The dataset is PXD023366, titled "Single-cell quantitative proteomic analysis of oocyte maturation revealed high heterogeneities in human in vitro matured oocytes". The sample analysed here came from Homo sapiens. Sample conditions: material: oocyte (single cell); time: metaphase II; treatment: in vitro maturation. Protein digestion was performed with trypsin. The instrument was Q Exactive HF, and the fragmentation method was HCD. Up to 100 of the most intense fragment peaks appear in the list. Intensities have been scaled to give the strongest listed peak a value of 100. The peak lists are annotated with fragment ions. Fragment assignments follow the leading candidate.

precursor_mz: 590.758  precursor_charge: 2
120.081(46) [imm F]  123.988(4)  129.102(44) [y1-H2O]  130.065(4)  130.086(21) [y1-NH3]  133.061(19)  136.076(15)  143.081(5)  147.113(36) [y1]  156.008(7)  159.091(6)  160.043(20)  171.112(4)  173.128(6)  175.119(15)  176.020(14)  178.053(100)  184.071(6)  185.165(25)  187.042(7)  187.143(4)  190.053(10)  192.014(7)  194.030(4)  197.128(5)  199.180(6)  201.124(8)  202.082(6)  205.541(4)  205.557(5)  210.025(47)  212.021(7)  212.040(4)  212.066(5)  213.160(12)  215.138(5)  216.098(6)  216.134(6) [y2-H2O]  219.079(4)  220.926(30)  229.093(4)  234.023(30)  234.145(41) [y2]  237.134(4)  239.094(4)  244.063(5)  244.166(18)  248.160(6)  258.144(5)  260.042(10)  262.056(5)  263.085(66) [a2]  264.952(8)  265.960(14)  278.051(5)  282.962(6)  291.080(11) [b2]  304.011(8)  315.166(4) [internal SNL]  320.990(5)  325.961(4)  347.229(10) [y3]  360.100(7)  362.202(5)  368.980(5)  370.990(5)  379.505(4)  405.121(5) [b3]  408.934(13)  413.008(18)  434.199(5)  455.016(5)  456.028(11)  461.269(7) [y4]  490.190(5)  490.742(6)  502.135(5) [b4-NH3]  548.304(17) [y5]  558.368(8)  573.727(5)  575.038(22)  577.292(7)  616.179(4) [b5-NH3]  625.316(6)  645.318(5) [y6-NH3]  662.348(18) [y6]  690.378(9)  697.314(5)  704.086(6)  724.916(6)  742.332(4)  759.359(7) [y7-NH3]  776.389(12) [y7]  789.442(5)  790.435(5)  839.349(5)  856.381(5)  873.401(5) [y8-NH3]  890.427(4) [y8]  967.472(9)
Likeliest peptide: C[Pyro-carbamidomethyl]FNNNSNLSK
Est. probability: 75%
Measured neutral mass: 1179.501 Da